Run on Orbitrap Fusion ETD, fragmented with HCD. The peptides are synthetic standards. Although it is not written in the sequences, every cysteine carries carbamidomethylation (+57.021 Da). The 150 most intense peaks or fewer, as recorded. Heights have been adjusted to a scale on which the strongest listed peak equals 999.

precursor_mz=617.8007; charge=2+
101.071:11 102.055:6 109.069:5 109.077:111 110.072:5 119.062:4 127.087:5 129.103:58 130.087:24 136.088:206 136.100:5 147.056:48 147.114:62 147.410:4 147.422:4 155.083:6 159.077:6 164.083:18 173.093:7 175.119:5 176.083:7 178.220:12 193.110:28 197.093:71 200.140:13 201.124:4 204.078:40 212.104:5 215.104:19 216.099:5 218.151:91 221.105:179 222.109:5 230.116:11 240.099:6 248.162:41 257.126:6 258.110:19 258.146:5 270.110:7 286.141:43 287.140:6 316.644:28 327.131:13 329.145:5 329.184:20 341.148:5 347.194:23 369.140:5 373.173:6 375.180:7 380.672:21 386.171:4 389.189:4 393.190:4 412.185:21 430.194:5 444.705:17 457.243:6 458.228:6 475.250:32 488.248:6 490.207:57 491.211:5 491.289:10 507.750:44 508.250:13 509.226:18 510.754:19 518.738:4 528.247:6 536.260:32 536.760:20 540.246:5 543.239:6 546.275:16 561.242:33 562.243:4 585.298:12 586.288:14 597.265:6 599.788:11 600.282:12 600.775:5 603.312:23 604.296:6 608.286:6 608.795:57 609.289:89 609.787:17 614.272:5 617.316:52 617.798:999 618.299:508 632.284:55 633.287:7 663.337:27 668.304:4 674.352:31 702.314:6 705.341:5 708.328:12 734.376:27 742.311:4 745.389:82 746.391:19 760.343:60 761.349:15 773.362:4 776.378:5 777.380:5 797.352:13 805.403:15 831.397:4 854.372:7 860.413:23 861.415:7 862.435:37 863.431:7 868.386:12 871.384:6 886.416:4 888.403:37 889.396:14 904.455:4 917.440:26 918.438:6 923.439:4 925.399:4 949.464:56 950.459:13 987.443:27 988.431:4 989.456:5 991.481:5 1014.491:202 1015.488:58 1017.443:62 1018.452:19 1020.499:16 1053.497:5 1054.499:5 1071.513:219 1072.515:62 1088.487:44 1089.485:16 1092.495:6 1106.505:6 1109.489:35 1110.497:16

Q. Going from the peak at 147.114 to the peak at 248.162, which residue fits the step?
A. The observed gap, 101.048, agrees with the residue mass of threonine (T), 101.048.

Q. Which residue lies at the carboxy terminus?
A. Lysine, symbol K.

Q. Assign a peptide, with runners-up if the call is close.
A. [Acetyl]-TAASGAAGDKDTK [very likely]

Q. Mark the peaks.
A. y1 (147.114), y2 (248.162), y4 (491.289), y6 (663.337), y7 (734.376), y8 (805.403), y9 (862.435), y10 (949.464), y11 (1020.499), y11²⁺ (510.754), y12²⁺ (546.275), b2 (215.104), b3 (286.141), b4 (373.173), b5 (430.194), b11 (987.443), b12 (1088.487), y1-H2O (129.103), y1-NH3 (130.087), b2-H2O (197.093), b5-H2O (412.185), a3 (258.146), precursor-H2O²⁺ (608.795), precursor-NH3²⁺ (609.289), precursor²⁺ (617.798), AAS-H2O internal (212.104), ASG internal (216.099), AAS internal (230.116), GAAG internal (257.126), AASG internal (287.140), precursor-NH3²⁺ 13C (609.787), precursor²⁺ 13C (618.299), y9 13C (863.431), y10 13C (950.459), b11 13C (988.431), b12 13C (1089.485)